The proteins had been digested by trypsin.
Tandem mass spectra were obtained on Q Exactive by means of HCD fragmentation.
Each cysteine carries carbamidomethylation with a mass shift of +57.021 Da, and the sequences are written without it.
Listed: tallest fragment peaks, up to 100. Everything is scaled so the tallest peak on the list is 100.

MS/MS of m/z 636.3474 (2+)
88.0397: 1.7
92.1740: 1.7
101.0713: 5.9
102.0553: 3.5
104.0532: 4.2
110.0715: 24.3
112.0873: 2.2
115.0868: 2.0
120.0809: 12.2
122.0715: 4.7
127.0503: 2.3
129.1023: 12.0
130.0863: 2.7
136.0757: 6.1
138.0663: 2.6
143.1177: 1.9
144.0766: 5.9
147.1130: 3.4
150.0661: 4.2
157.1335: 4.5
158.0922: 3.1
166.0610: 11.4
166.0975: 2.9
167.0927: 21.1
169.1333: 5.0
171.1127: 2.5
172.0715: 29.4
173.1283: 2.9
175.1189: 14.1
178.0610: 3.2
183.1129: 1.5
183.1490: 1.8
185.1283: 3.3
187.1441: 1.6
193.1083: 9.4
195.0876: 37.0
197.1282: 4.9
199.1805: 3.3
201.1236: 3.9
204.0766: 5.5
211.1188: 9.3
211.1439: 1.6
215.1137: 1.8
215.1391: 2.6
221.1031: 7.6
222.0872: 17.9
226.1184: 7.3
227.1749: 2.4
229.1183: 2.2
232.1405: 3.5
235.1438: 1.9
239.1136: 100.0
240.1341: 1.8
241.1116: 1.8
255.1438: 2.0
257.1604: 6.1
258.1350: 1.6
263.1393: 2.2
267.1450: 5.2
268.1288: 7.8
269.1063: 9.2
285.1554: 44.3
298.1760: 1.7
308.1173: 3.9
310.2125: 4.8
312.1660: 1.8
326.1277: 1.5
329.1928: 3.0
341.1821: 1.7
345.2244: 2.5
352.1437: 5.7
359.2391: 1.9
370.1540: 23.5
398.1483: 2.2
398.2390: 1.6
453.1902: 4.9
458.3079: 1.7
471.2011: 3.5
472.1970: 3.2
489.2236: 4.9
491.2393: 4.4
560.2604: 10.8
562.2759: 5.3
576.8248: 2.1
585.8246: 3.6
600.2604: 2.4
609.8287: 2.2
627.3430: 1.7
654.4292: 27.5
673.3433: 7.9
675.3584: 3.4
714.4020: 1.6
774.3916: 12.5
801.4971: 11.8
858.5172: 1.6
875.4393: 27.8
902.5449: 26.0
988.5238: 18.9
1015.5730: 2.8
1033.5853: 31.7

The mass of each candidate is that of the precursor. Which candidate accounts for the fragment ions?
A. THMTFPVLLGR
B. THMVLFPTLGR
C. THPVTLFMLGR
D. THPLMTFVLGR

The answer is A. The number of matched b and y ions is 12 for A, 8 for B, 7 for C and 6 for D.

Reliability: 90%
Fragment matches:
175.1189 → y1 +R
232.1405 → y2 +G
345.2244 → y3 +L
458.3079 → y4 +L
654.4292 → y6 +PV
801.4971 → y7 +F
902.5449 → y8 +T
1033.5853 → y9 +M
585.8246 → y10^2 +H
239.1136 → b2 +TH
370.1540 → b3 +M
471.2011 → b4 +T
158.0922 → y1-NH3
215.1137 → y2-NH3
1015.5730 → y9-H2O
576.8248 → y10-H2O^2
221.1031 → b2-H2O
352.1437 → b3-H2O
453.1902 → b4-H2O
600.2604 → b5-H2O
211.1188 → a2
627.3430 → p-H2O^2
143.1177 → LG-CO internal
169.1333 → PV-CO internal
171.1127 → LG internal
197.1282 → PV internal
199.1805 → LL-CO internal
227.1749 → LL internal
241.1116 → HM-CO internal
269.1063 → HM internal
310.2125 → PVL internal
104.0532 → immonium M
110.0715 → immonium H
112.0873 → immonium R-NH3
120.0809 → immonium F